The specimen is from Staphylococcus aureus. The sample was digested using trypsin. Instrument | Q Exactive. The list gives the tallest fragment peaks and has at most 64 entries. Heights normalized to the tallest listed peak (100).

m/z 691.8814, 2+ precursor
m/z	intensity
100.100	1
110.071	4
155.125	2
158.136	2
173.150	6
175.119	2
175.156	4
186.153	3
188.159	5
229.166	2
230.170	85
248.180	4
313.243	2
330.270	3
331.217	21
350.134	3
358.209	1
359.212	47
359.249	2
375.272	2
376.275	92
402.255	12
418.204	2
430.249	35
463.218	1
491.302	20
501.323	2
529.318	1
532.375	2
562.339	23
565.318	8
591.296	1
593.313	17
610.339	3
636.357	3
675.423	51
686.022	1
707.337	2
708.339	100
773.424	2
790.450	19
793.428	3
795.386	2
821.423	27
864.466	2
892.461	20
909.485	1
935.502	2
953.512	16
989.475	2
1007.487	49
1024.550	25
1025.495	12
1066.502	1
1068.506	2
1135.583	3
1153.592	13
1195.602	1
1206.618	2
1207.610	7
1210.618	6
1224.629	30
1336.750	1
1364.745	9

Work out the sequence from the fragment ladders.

Precursor (2+) at m/z 691.8814: neutral mass 1381.748 Da.

y ions in order from the C-terminus, measured from water plus a proton (19.018):
y1 376.275: +357.257 = K(+229.16)
y2 491.302: +115.027 = D
y3 562.339: +71.037 = A
y4 675.423: +113.084 = L/I
y5 790.450: +115.027 = D
y6 953.512: +163.062 = Y
y7 1024.550: +71.038 = A
Final y -> MH+: 358.21 = E with the terminal +229.16

b-ion series, N-terminus onward, starting at 1.007 (a proton):
b1 359.212: +358.205 = E with the terminal +229.16
b2 430.249: +71.037 = A
b3 593.313: +163.064 = Y
b4 708.339: +115.026 = D
b5 821.423: +113.084 = L/I
b6 892.461: +71.038 = A
b7 1007.487: +115.026 = D
Beyond the last b ion, up to the whole peptide (MH+, less water): 357.26 = K(+229.16)

Record: peptide (+229.16)-EAYDLADK(+229.16), matched; mass 1381.749 Da, calculated. Telling L from I takes more than these masses.

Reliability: 0.99
Marked peaks:
tag ion	230.170
a1	331.217
internal AYD	350.134
b1	359.212
y1-NH3	359.249
y1	376.275
a2	402.255
b2	430.249
internal AYDL	463.218
y2	491.302
y3	562.339
a3	565.318
b3	593.313
y4	675.423
b4	708.339
y5-NH3	773.424
y5	790.450
a5	793.428
b5	821.423
a6	864.466
b6	892.461
y6-H2O	935.502
y6	953.512
b7-H2O	989.475
b7	1007.487
y7	1024.550